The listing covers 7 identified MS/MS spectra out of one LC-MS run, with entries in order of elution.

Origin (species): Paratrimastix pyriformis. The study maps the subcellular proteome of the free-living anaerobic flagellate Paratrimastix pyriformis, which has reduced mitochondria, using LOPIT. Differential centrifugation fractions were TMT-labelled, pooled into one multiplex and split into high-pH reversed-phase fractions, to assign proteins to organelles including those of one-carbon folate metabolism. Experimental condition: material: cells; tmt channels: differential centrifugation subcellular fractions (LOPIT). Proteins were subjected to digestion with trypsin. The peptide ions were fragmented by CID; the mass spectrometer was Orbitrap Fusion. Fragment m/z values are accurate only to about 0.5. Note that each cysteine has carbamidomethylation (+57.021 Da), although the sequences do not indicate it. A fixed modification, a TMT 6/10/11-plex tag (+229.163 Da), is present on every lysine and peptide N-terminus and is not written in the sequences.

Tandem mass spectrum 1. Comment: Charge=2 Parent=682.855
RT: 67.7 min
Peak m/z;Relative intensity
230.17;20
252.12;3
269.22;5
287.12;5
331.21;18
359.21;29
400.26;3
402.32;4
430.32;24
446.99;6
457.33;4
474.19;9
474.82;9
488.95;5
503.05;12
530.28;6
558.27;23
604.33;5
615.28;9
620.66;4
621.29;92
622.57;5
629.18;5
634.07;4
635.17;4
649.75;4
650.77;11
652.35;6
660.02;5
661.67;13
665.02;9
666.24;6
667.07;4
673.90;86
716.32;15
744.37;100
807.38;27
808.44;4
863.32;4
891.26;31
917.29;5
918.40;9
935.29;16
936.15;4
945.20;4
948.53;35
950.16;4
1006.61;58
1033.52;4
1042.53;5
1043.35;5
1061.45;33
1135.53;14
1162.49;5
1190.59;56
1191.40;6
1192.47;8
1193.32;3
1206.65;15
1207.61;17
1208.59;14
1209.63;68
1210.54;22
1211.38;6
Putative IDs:
* EAQGEFGLER, 0.99
Interpreted peaks: 287.12 -> y2-NH3, 331.21 -> a1, 359.21 -> b1, 400.26 -> y3-NH3, 402.32 -> a2, 430.32 -> b2, 457.33 -> y4-NH3, 474.19 -> y4, 530.28 -> a3, 558.27 -> b3, 604.33 -> y5-NH3, 615.28 -> b4, 621.29 -> y5, 673.90 -> p-H2O(2+), 716.32 -> a5, 744.37 -> b5, 807.38 -> y7, 808.44 -> y7 M+1, 891.26 -> b6, 917.29 -> y8-H2O, 918.40 -> y8-NH3, 935.29 -> y8, 936.15 -> y8 M+1, 948.53 -> b7, 1006.61 -> y9, 1033.52 -> a8, 1061.45 -> b8, 1162.49 -> a9, 1190.59 -> b9, 1191.40 -> b9 M+1

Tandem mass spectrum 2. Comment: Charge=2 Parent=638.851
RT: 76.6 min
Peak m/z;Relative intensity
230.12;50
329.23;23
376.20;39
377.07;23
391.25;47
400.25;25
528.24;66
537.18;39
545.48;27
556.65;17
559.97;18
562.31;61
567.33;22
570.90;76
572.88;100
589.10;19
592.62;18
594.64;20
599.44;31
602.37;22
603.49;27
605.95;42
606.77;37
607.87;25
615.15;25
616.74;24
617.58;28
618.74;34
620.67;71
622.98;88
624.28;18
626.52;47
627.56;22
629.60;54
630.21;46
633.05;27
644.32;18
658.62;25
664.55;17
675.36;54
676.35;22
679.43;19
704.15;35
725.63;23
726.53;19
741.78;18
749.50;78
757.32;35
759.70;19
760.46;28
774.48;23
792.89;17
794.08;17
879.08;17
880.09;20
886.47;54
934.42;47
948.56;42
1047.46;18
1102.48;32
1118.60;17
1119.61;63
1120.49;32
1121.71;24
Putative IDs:
* LTEALESER, 0.98
Interpreted peaks: 391.25 -> y3, 615.15 -> y5-H2O, 629.60 -> p-H2O(2+), 633.05 -> y5, 644.32 -> b4, 704.15 -> y6, 757.32 -> b5, 886.47 -> b6, 934.42 -> y8, 1102.48 -> b8

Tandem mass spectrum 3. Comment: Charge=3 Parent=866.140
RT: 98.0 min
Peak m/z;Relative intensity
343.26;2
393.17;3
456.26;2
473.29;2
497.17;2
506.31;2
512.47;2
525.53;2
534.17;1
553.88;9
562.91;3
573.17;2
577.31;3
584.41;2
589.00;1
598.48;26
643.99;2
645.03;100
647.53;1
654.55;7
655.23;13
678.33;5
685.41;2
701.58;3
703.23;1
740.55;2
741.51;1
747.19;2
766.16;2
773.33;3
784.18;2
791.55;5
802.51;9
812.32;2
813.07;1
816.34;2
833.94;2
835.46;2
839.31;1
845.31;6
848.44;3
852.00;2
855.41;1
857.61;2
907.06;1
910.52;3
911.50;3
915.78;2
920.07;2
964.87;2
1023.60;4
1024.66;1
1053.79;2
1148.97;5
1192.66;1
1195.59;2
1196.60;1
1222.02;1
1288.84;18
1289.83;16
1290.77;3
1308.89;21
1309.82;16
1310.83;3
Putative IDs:
* GASQAPAGPTGALPPAPAAPEVANVR, 0.90
Interpreted peaks: 598.48 -> b12(2+), 645.03 -> y13(2+), 655.23 -> b13(2+), 701.58 -> y14(2+), 1023.60 -> y10, 1024.66 -> y10 M+1, 1288.84 -> y13, 1289.83 -> y13 M+1, 1308.89 -> b13, 1309.82 -> b13 M+1

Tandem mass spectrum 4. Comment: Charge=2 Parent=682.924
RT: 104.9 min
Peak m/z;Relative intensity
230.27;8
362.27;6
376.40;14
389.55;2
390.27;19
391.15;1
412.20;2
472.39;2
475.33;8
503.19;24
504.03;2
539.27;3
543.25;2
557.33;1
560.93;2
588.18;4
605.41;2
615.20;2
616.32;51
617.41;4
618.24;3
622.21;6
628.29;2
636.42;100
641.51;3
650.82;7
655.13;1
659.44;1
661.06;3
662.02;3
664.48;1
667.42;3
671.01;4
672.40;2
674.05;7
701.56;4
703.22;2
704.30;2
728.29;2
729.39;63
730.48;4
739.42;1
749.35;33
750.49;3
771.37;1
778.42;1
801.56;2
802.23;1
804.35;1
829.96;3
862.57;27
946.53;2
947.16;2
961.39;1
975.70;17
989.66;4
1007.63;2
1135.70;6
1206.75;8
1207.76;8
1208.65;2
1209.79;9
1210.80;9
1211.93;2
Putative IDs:
* CIILPYK, 0.99
Interpreted peaks: 362.27 -> a1, 376.40 -> y1, 390.27 -> b1, 391.15 -> b1 M+1, 475.33 -> a2, 503.19 -> b2, 504.03 -> b2 M+1, 539.27 -> y2, 616.32 -> b3, 617.41 -> b3 M+1, 636.42 -> y3, 674.05 -> p-H2O(2+), 701.56 -> a4, 729.39 -> b4, 730.48 -> b4 M+1, 749.35 -> y4, 750.49 -> y4 M+1, 862.57 -> y5, 975.70 -> y6, 989.66 -> b6

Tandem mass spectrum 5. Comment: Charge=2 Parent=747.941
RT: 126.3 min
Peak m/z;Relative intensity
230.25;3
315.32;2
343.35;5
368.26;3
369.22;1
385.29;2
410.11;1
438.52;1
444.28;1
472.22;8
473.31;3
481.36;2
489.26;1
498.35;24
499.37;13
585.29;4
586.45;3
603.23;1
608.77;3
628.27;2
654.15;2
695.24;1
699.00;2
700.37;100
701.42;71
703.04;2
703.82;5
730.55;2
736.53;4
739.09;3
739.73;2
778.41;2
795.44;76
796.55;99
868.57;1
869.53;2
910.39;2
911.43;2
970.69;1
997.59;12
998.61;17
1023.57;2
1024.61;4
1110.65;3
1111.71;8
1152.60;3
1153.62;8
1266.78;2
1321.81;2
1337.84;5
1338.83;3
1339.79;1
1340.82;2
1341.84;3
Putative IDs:
* IELDPAELPLR, 0.99
Interpreted peaks: 315.32 -> a1, 343.35 -> b1, 368.26 -> y3-NH3, 369.22 -> y3-NH3 M+1, 385.29 -> y3, 444.28 -> a2, 472.22 -> b2, 473.31 -> b2 M+1, 498.35 -> y4, 585.29 -> b3, 700.37 -> b4, 739.09 -> p-H2O(2+), 795.44 -> y7, 997.59 -> b7, 1023.57 -> y9, 1110.65 -> b8, 1152.60 -> y10

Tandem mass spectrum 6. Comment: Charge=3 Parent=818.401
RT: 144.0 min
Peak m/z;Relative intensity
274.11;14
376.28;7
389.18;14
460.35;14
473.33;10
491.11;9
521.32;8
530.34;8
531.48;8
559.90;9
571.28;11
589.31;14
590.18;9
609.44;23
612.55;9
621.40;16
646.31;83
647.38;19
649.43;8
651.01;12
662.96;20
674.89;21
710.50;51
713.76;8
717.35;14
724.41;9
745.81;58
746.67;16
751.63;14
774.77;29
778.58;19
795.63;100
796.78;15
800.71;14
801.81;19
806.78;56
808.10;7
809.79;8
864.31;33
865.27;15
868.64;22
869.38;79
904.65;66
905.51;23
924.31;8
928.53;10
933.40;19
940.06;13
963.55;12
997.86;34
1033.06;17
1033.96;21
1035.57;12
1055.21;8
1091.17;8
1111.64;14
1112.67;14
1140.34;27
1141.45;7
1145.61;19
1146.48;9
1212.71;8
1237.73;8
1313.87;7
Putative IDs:
* LMGSCPGEGVMAAVFAGEADVR, 0.90
Interpreted peaks: 274.11 -> y2, 389.18 -> y3, 460.35 -> y4, 571.28 -> y5-H2O, 589.31 -> y5, 646.31 -> y6, 647.38 -> y6 M+1, 674.89 -> b11(2+), 710.50 -> b12(2+), 717.35 -> y7, 745.81 -> b13(2+), 778.58 -> b5, 795.63 -> b14(2+), 864.31 -> y8, 865.27 -> y8 M+1, 869.38 -> b15(2+), 904.65 -> b16(2+), 933.40 -> b17(2+), 963.55 -> y9, 997.86 -> b18(2+), 1033.06 -> b19(2+), 1140.34 -> b21(2+)

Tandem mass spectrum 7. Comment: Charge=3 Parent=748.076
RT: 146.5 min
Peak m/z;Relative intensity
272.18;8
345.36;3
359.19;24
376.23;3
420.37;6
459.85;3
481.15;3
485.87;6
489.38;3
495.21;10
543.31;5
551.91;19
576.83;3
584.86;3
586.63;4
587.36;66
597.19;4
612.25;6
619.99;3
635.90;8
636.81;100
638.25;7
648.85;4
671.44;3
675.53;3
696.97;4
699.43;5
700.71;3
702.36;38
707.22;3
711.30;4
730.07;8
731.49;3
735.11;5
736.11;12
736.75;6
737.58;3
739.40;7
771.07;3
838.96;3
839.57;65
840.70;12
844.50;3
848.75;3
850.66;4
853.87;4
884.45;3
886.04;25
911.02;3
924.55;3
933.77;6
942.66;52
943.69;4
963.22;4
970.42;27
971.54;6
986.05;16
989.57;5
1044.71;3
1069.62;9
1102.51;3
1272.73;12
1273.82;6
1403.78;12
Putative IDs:
* AEYPLDALAVMPAQALSPR, 0.99
Interpreted peaks: 272.18 -> y2, 359.19 -> y3, 420.37 -> y8(2+), 485.87 -> y9(2+), 495.21 -> b7(2+), 543.31 -> y5, 551.91 -> b8(2+), 587.36 -> b9(2+), 636.81 -> b10(2+), 671.44 -> y6, 702.36 -> b11(2+), 839.57 -> y8, 840.70 -> y8 M+1, 850.66 -> b14(2+), 886.04 -> b15(2+), 942.66 -> b16(2+), 970.42 -> y9, 986.05 -> b17(2+), 989.57 -> b7, 1069.62 -> y10, 1102.51 -> b8, 1272.73 -> b10, 1273.82 -> b10 M+1, 1403.78 -> b11